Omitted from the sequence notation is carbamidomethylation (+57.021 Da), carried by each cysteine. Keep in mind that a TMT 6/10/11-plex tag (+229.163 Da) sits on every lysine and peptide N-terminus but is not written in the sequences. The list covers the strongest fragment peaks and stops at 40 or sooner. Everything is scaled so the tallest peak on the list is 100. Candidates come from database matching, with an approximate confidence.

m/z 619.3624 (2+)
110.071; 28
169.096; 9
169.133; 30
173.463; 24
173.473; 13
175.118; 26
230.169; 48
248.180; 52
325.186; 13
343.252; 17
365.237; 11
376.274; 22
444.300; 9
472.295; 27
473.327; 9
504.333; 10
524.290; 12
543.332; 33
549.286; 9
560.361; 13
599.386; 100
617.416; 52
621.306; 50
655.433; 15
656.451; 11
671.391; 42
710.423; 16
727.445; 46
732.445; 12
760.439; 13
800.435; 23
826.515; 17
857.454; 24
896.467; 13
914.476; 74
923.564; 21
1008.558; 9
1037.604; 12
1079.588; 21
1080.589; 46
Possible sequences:
1. FEN[Deamidated]LGAK 65%
Observed mass: 1236.710 Da
Assignments: 230.169 cleaved tag, 376.274 y1, 504.333 y3, 617.416 y4, 621.306 b3, 732.445 y5

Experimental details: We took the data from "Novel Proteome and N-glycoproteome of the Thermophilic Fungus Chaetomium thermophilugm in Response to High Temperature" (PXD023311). The sample originates from Thermochaetoides thermophila. Experimental condition: strain: CGMCC 3.17990; material: mycelium; medium: CCM medium; time: 3 days growth; temperature: 30, 50 and 55 °C mixed in one TMT set; fraction: 17. The digest was prepared with trypsin. Fragment spectra were generated by HCD and measured on Q Exactive Plus.